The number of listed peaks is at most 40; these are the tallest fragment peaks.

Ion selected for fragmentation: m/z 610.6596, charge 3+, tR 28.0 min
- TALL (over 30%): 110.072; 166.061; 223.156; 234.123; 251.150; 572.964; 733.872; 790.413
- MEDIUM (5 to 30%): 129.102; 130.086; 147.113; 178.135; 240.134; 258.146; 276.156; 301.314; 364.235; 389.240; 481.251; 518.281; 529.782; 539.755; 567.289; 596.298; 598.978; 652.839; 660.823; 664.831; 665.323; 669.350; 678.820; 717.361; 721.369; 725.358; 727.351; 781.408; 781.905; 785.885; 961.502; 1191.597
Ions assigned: 147.113 = y1, 276.156 = y2, 389.240 = y3, 518.281 = y4, 669.350 = y11²⁺, 733.872 = y12²⁺, 790.413 = y13²⁺, 572.964 = y14³⁺, 251.150 = b2, 364.235 = b3, 721.369 = b12²⁺, 129.102 = y1-H2O, 130.086 = y1-NH3, 258.146 = y2-H2O, 725.358 = y12-NH3²⁺, 781.408 = y13-H2O²⁺, 781.905 = y13-NH3²⁺, 223.156 = a2, 110.072 = immonium H
Possible sequences:
  LHLEGQQVRNHELEK: high
Chemical formula: C78H128N26O25
Intensity explained: 69%
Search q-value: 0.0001
From protein: Unconventional myosin-XVIIIa (Myo18a, Q9JMH9)
Organism: Mus musculus
Neutral mass: 1828.957 Da
Stretches of unproven order: G5-H11

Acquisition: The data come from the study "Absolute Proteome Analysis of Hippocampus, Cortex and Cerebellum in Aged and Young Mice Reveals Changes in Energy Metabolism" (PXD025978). Derived from Mus musculus. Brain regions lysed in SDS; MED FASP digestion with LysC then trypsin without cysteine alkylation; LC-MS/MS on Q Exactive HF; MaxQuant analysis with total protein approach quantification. Experimental condition: strain: C57BL/10J; extract: SDS lysate, MED FASP LysC and trypsin digest. Digestion was done with trypsin. Spectra were acquired by HCD fragmentation; the instrument was Q Exactive HF.